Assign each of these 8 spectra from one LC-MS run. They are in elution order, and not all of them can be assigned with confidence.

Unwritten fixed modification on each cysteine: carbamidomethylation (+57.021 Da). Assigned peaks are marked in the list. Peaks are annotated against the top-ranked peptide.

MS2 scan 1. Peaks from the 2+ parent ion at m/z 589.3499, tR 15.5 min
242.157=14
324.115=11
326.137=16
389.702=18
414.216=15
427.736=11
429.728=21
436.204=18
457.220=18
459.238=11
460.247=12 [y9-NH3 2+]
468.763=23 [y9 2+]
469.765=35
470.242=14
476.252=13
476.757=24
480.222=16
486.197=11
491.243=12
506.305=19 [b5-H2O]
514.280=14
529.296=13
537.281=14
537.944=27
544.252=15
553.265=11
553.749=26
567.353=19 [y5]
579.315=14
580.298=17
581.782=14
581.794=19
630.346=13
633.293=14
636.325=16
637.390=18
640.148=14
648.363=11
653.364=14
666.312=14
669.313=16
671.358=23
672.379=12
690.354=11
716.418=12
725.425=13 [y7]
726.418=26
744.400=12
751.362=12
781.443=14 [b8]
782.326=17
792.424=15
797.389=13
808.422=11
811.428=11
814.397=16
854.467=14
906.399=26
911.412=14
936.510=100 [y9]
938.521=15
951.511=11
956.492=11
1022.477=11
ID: LKPNASVALHK - 50%

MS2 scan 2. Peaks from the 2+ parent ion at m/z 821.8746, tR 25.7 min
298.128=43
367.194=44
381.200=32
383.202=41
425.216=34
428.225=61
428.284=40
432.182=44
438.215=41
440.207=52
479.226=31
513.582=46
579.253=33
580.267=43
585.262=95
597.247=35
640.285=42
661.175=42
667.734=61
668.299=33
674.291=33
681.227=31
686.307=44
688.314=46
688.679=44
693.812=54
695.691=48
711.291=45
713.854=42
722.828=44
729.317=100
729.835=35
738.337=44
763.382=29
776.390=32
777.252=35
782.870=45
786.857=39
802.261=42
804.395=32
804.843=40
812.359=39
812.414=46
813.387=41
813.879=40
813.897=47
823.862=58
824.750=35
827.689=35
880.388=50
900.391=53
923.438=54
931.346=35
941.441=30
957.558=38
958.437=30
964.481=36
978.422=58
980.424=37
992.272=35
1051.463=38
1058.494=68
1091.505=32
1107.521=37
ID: not identified

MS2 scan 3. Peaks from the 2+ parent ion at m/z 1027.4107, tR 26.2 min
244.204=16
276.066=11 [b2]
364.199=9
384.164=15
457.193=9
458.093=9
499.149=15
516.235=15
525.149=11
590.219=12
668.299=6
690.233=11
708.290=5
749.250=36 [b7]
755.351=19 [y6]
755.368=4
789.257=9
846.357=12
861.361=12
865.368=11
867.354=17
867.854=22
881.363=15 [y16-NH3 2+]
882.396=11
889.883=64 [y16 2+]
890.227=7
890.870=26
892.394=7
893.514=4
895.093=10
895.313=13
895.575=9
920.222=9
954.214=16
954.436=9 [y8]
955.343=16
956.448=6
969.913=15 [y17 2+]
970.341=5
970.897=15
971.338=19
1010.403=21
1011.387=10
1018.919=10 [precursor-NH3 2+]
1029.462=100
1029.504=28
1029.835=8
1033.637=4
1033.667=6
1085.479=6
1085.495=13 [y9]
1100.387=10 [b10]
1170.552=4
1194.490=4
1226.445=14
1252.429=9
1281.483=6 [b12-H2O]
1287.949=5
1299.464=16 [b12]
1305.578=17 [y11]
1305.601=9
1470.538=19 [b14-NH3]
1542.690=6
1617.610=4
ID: DCPGSTMGYMAQSTQYEK - 55%

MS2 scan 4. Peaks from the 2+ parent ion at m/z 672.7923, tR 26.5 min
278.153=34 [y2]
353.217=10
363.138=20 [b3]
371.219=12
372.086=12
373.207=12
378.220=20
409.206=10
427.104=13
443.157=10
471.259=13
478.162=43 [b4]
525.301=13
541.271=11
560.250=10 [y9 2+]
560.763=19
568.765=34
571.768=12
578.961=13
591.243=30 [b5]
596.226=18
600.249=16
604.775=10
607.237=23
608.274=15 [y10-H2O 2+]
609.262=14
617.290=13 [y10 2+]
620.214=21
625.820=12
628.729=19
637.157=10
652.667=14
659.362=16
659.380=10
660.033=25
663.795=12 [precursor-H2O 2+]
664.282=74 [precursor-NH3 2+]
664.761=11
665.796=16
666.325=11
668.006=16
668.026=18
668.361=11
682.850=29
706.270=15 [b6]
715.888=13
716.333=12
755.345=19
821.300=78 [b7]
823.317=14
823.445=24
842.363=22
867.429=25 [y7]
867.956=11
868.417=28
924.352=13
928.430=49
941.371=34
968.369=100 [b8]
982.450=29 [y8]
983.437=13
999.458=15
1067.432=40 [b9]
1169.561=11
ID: [-18.0106]-ENHDIDDFVMK - 70%

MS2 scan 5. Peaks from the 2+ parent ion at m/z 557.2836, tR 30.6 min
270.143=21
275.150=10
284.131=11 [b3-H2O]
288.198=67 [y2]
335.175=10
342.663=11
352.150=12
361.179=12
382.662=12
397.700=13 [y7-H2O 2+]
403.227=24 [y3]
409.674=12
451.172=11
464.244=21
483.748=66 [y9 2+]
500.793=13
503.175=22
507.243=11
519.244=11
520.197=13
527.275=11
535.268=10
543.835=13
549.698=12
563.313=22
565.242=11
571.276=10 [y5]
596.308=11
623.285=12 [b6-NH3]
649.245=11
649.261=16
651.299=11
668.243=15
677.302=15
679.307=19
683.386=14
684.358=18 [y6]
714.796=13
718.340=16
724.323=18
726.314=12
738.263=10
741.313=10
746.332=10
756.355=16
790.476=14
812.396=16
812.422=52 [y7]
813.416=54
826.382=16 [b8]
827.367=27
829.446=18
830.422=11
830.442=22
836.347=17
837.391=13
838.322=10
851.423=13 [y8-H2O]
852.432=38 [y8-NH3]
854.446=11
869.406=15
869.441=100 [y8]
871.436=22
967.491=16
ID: FPGQLN[-17.0265]ADLR - 70%

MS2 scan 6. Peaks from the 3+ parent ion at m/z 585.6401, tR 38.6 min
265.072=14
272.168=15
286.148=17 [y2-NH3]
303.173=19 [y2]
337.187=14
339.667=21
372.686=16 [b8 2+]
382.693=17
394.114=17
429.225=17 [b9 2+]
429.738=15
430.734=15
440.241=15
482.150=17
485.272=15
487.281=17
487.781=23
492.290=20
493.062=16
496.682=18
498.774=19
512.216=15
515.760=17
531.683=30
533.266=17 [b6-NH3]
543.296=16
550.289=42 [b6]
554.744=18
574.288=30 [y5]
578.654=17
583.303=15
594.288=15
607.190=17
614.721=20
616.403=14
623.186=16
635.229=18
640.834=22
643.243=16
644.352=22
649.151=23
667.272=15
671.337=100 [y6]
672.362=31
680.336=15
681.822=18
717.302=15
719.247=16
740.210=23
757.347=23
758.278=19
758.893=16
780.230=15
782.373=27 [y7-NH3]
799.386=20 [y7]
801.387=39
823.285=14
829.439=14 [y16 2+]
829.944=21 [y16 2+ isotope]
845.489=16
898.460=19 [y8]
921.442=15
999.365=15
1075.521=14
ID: PPGAVQHGLVQPGVDQR - 90%
Molecular formula: C76H123N25O23

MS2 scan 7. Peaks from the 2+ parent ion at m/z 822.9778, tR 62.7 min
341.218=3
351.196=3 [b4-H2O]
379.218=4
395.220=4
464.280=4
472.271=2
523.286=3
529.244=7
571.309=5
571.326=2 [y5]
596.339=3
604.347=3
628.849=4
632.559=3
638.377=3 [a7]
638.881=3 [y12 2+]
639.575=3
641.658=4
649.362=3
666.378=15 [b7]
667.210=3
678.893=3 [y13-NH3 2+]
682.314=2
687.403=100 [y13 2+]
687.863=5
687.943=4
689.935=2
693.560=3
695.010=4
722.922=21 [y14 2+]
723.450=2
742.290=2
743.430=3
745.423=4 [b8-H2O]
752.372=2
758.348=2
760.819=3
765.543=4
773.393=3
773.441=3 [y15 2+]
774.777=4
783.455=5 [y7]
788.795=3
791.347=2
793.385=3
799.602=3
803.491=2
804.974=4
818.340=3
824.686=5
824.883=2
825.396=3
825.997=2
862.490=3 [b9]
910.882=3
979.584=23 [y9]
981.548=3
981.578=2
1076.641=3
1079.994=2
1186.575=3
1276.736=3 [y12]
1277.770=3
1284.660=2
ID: VTAPPSLPVVIGPLER - 90%
Molecular formula: C76H129N19O21

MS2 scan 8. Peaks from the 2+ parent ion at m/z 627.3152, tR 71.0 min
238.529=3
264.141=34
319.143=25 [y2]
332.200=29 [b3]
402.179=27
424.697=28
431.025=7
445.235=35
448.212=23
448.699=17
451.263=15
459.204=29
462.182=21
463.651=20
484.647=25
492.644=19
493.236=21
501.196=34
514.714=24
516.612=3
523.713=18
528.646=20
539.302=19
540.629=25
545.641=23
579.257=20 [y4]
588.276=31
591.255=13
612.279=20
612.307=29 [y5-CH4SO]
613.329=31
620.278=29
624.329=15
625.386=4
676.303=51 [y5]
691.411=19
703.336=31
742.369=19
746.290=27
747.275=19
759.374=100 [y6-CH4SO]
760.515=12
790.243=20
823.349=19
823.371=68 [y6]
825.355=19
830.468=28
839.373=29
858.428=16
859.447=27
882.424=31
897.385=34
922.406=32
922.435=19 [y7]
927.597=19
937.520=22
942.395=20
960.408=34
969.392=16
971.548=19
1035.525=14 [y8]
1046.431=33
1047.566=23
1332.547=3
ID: FALVFPLM[+15.9949]YH - 90%
Molecular formula: C63H88N12O13S

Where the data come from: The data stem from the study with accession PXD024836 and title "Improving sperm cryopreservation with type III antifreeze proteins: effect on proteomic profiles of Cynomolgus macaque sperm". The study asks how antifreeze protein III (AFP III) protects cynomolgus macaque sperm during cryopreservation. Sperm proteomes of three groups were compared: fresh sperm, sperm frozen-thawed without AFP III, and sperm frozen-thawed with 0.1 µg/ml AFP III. Conditions of this sample: organism: Macaca fascicularis; material: sperm. Digestion of the proteins employed trypsin. Note that the instrument was timsTOF Pro.